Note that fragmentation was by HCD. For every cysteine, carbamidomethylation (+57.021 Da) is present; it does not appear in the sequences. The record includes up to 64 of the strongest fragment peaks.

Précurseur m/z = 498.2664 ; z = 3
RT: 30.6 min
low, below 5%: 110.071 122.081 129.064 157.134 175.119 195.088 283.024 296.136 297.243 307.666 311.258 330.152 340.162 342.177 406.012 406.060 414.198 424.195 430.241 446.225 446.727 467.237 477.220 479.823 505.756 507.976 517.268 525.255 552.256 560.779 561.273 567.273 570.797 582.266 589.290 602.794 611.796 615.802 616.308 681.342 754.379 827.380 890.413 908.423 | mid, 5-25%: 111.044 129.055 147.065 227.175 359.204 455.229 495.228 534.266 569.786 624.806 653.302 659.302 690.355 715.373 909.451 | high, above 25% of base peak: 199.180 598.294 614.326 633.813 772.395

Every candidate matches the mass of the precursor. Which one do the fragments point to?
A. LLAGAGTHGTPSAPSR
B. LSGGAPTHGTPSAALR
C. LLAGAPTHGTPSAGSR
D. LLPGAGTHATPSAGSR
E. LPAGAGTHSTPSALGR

Candidate A. Matching the b and y ions to the spectrum gives 17 for A, 2 for B, 7 for C, 4 for D and 2 for E.

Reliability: firm
Marked peaks: y1 = 175.119, y3 = 359.204, y4 = 430.241, y5 = 517.268, y6 = 614.326, y6^2+ = 307.666, y7 = 715.373, y8 = 772.395, y9 = 909.451, y9^2+ = 455.229, y10^2+ = 505.756, y11^2+ = 534.266, y12^2+ = 569.786, y13^2+ = 598.294, y14^2+ = 633.813, y15^2+ = 690.355, b2 = 227.175, y3-NH3 = 342.177, y8-H2O = 754.379, y9-H2O^2+ = 446.225, y11-H2O^2+ = 525.255, y12-H2O^2+ = 560.779, y12-NH3^2+ = 561.273, y13-H2O^2+ = 589.290, y14-H2O^2+ = 624.806, a2 = 199.180, int HG = 195.088, int GTH = 296.136, immonium H = 110.071